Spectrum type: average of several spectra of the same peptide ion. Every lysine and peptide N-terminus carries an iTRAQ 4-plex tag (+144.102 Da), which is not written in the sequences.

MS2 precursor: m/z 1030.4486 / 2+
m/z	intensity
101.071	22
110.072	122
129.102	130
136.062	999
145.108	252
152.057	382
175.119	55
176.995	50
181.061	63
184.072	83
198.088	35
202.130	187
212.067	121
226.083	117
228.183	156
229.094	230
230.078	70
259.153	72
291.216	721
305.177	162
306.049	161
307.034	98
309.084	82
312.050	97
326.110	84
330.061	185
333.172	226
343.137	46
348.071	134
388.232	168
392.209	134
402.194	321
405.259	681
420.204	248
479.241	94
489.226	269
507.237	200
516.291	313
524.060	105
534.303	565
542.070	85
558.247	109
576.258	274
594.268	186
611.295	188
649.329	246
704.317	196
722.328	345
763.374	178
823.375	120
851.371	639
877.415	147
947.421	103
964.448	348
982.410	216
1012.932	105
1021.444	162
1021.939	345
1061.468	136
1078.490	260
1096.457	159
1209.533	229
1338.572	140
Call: GMSSSQEMNSNNDENK (prob. 0.99)
PTMs: only the fixed ones; Chemical formula: C73[13C]6H130N24[15N]2O34S2; Calculated mass: 2058.8826 Da; Bonds covered: 15 of 15; Source protein: Surface protein P113 (P113, Q8ILP3); Protein positions: 249-264; Protein's organism: Plasmodium falciparum; Order taken from the database: none
Peak identities: 291.216 is y(1), 405.259 is y(2), 534.303 is y(3), 649.329 is y(4), 763.374 is y(5), 877.415 is y(6), 964.448 is y(7), 1078.490 is y(8), 1209.533 is y(9), 1338.572 is y(10), 202.130 is b(1), 333.172 is b(2), 420.204 is b(3), 507.237 is b(4), 594.268 is b(5), 722.328 is b(6), 851.371 is b(7), 982.410 is b(8), 1096.457 is b(9), 388.232 is y(2)-NH3, 516.291 is y(3)-H2O, 947.421 is y(7)-NH3, 1061.468 is y(8)-NH3, 402.194 is b(3)-H2O, 489.226 is b(4)-H2O, 576.258 is b(5)-H2O, 704.317 is b(6)-H2O, 305.177 is a(2), 392.209 is a(3), 479.241 is a(4), 823.375 is a(7), 1021.444 is precursor-H2O^2+, 1021.939 is precursor-NH3^2+, 229.094 is internal NN, 230.078 is internal ND, 101.071 is immonium Q, 145.108 is cleaved tag

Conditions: This sample is of Plasmodium falciparum origin. Dissociation method: HCD.